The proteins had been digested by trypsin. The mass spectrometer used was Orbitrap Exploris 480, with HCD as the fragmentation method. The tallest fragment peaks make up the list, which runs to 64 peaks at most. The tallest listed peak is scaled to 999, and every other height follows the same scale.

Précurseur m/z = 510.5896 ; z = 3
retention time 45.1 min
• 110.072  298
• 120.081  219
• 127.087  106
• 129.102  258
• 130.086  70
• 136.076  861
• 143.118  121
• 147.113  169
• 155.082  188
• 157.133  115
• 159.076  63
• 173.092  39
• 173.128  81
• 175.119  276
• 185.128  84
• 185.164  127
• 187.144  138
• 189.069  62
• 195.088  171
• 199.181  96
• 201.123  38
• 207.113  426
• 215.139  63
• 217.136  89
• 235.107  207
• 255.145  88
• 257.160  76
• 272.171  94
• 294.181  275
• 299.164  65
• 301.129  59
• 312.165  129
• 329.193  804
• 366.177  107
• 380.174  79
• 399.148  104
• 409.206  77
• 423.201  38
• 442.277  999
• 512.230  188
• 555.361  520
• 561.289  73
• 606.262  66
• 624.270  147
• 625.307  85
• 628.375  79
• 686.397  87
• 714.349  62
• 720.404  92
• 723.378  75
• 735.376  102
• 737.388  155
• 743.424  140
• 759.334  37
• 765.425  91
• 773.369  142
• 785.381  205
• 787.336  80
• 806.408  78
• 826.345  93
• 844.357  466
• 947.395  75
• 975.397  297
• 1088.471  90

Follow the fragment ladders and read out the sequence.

For precursor m/z 510.5896 and charge 3+: neutral mass 1528.747 Da.

The y series goes from the C-terminus, and its starting value is water plus a proton (19.018):
y1 175.119: +156.101 = R
y2 272.171: +97.052 = P
y3 329.193: +57.022 = G
y4 442.277: +113.084 = L/I
y5 555.361: +113.084 = L/I
y6 686.397: +131.036 = M
y7 743.424: +57.027 = G
MH+ exceeds the last y ion by 786.33, corresponding to a gap, not read here

b series read N-terminus first; origin at a proton (1.007):
b ion 366.177: +365.170 = a gap, not read here
b ion 423.201: +57.024 = G
b ion 624.270: +201.069 = a gap (could be N + S, in either order)
b ion 787.336: +163.066 = Y
b ion 844.357: +57.021 = G
b ion 975.397: +131.040 = M

Combined: <gap 365.170>G<gap 201.069>YGMLLGPR. These steps give only the mass of each gap. L is written for L/I.

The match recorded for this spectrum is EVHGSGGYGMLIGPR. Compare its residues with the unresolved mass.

EVH weighs 365.170, for the gap of 365.170.
SGG weighs 201.075, for the gap of 201.069.
The whole peptide comes to 1528.746 Da, against 1528.747 measured.

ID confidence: 99%
Fragment matches: 110.072 [immonium H]; 127.087 [internal GP-CO]; 136.076 [immonium Y]; 155.082 [internal GP]; 175.119 [y1]; 189.069 [internal GM]; 195.088 [internal HG]; 201.123 [a2]; 255.145 [y2-NH3]; 272.171 [y2]; 312.165 [y3-NH3]; 329.193 [y3]; 366.177 [b3]; 423.201 [b4]; 442.277 [y4]; 555.361 [y5]; 606.262 [b7-H2O]; 624.270 [b7]; 686.397 [y6]; 743.424 [y7]; 787.336 [b8]; 826.345 [b9-H2O]; 844.357 [b9]; 975.397 [b10]